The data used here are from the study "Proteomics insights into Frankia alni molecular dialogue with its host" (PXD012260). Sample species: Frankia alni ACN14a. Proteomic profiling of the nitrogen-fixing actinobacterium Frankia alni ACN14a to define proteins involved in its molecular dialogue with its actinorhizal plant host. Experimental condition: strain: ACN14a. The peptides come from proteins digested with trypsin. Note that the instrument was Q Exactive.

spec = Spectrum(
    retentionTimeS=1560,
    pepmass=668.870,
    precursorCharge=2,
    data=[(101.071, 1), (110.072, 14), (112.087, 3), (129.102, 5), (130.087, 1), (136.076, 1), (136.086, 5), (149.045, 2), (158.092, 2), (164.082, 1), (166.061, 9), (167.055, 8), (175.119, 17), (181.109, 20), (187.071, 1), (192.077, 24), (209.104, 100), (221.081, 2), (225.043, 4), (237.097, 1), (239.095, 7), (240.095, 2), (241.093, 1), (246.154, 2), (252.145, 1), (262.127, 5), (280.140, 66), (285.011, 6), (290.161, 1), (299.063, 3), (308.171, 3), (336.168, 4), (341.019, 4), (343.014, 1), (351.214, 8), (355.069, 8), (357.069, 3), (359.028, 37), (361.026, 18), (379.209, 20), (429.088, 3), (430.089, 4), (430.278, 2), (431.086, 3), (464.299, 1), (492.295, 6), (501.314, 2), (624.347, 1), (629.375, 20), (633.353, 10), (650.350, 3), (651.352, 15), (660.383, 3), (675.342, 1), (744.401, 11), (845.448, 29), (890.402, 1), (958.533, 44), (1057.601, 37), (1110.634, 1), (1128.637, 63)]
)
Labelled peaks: 209.104 = b2, 280.140 = b3, 1128.637 = y11, 958.533 = y9, 1057.601 = y10, 845.448 = y8, 181.109 = a2, 379.209 = b4, 629.375 = y6, 175.119 = y1, 110.072 = imm(H), 744.401 = y7, 633.353 = y12 2+, 351.214 = a4, 492.295 = b5, 262.127 = b3-H2O, 308.171 = internal HAV, 112.087 = imm(R-NH3), 246.154 = y2, 430.278 = y4, 158.092 = y1-NH3, 501.314 = y5, 252.145 = a3, 624.347 = y12-H2O 2+, 101.071 = imm(Q), 464.299 = a5, 1110.634 = y11-H2O
Leading candidate: AHAVLTDQAALAR 99%
Formula: C57H97N19O18; Organism: Frankia alni; Order not fixed by the main ion series: A10-L11